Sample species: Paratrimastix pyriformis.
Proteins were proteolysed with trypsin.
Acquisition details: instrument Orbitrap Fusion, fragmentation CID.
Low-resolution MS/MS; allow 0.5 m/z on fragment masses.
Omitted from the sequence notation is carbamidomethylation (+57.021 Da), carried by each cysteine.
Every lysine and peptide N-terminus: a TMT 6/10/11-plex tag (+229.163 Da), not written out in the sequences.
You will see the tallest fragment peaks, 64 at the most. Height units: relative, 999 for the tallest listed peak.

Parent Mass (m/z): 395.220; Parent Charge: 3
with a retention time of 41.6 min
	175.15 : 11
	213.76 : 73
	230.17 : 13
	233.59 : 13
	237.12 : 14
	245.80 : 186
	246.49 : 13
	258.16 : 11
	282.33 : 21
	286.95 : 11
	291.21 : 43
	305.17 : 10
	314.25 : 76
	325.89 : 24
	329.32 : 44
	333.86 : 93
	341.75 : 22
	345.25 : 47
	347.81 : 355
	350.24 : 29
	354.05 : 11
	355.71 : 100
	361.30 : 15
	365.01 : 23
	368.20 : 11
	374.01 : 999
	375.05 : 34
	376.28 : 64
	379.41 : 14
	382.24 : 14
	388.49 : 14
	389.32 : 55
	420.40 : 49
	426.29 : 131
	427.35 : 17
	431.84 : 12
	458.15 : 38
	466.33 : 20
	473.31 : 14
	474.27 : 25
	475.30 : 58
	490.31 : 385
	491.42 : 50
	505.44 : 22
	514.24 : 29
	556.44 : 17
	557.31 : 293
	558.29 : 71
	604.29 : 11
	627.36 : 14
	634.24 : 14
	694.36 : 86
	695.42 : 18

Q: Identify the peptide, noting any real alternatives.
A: DIVHPAM[+15.9949]R [98%]

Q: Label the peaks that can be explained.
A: 245.80: y4^2, 314.25: y5^2, 345.25: b1, 347.81: b4^2, 420.40: y7^2, 458.15: b2, 490.31: y4, 491.42: y4 M+1, 505.44: b7^2, 557.31: b3, 558.29: b3 M+1, 694.36: b4, 695.42: b4 M+1

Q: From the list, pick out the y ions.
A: y4, y5 and y7.

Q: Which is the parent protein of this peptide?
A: T-complex protein 1 subunit gamma (PAPYR_254, A0ABQ8UV95), residues 234 to 241.